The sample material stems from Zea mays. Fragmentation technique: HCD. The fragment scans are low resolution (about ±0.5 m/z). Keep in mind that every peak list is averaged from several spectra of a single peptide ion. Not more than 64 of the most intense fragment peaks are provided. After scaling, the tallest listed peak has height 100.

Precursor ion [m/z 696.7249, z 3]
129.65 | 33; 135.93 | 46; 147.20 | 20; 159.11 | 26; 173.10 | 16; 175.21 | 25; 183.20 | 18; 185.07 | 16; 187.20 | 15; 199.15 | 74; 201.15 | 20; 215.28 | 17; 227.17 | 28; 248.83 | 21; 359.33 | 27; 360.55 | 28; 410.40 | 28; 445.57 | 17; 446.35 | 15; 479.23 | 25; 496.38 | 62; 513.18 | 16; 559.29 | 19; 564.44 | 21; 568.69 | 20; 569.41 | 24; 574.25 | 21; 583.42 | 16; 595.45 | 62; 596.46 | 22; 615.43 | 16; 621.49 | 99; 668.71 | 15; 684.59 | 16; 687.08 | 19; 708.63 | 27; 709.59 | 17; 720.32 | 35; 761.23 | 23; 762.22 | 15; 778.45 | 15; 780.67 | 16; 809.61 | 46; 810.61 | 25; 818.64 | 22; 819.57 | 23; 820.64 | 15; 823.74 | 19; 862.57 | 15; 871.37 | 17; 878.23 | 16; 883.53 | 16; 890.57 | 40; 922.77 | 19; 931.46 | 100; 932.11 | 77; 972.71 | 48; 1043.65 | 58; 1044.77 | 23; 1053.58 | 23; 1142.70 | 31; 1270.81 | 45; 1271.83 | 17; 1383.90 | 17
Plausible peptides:
#1 ILPEDHLQVAYTLVHLAR: secure, 99%
Modified residues: none; Chemical formula: C96H154N26O26; Calculated monoisotopic mass: 2087.1528 Da; Intensity explained: 51%; Order taken from the database: P3-D5, L16-A17
Interpreted peaks:
129.65 | 33 [unassigned]; 135.93 | 46 [unassigned]; 147.20 | 20 [unassigned]; 159.11 | 26 [unassigned]; 173.10 | 16 [unassigned]; 175.21 | 25 [y1]; 183.20 | 18 [unassigned]; 185.07 | 16 [unassigned]; 187.20 | 15 [unassigned]; 199.15 | 74 [a2]; 201.15 | 20 [unassigned]; 215.28 | 17 [unassigned]; 227.17 | 28 [b2]; 248.83 | 21 [y4(2+)]; 359.33 | 27 [y3]; 360.55 | 28 [unassigned]; 410.40 | 28 [unassigned]; 445.57 | 17 [unassigned]; 446.35 | 15 [unassigned]; 479.23 | 25 [unassigned]; 496.38 | 62 [y4]; 513.18 | 16 [unassigned]; 559.29 | 19 [b10(2+)]; 564.44 | 21 [unassigned]; 568.69 | 20 [unassigned]; 569.41 | 24 [unassigned]; 574.25 | 21 [unassigned]; 583.42 | 16 [unassigned]; 595.45 | 62 [y5]; 596.46 | 22 [y5+i]; 615.43 | 16 [b16(3+) or y16-H2O(3+)]; 621.49 | 99 [y16(3+)]; 668.71 | 15 [unassigned]; 684.59 | 16 [unassigned]; 687.08 | 19 [unassigned]; 708.63 | 27 [y6]; 709.59 | 17 [unassigned]; 720.32 | 35 [unassigned]; 761.23 | 23 [y13(2+)]; 762.22 | 15 [unassigned]; 778.45 | 15 [unassigned]; 780.67 | 16 [unassigned]; 809.61 | 46 [y7]; 810.61 | 25 [y7+i]; 818.64 | 22 [y14(2+) or b7]; 819.57 | 23 [unassigned]; 820.64 | 15 [unassigned]; 823.74 | 19 [unassigned]; 862.57 | 15 [unassigned]; 871.37 | 17 [unassigned]; 878.23 | 16 [unassigned]; 883.53 | 16 [unassigned]; 890.57 | 40 [unassigned]; 922.77 | 19 [unassigned]; 931.46 | 100 [y16(2+)]; 932.11 | 77 [unassigned]; 972.71 | 48 [y8]; 1043.65 | 58 [y9]; 1044.77 | 23 [y9+i]; 1053.58 | 23 [unassigned]; 1142.70 | 31 [y10]; 1270.81 | 45 [y11]; 1271.83 | 17 [y11+i]; 1383.90 | 17 [y12]